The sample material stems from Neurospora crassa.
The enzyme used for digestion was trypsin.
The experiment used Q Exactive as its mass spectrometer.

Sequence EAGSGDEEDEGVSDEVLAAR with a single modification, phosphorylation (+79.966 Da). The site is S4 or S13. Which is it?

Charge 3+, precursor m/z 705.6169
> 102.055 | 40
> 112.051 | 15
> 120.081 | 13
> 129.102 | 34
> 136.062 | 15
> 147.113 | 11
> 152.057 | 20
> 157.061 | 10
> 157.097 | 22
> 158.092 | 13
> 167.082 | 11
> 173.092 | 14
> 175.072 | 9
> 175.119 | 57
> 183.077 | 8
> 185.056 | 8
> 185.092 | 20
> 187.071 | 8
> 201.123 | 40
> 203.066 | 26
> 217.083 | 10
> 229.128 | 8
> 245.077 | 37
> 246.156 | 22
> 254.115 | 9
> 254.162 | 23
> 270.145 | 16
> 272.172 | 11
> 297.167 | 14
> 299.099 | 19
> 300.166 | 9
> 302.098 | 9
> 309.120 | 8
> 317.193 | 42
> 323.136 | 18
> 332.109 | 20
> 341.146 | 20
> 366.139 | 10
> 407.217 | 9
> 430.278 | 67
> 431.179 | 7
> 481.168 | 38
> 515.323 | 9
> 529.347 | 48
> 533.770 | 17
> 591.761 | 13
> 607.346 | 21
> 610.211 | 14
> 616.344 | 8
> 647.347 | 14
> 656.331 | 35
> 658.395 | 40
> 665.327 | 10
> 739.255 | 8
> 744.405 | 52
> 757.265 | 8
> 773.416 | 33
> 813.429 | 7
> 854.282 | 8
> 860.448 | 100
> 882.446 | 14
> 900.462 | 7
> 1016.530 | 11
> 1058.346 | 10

A fit to y8 at 860.448 and y10 at 1016.530 is obtained with S4 and not with S13. The site is S4, that is, EAGS[+79.9663]GDEEDEGVSDEVLAAR.

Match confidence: firm, 99%
Marked peaks: a1 = 102.055, internal GV-CO = 129.102, internal GV = 157.097, y1-NH3 = 158.092, a2 = 173.092, internal SD-CO = 175.072, y1 = 175.119, b2-H2O = 183.077, internal SD-H2O = 185.056, internal EG = 187.071, internal SD = 203.066, internal DE-CO = 217.083, y2-NH3 = 229.128, internal DE = 245.077, y2 = 246.156, y3-NH3 = 300.166, internal GDE = 302.098, y3 = 317.193, internal SDE = 332.109, y4 = 430.278, internal VSDE = 431.179, y5 = 529.347, y6 = 658.395, b8-H3PO4 = 757.265, y7 = 773.416, y8 = 860.448, y10 = 1016.530, b11-H3PO4 = 1058.346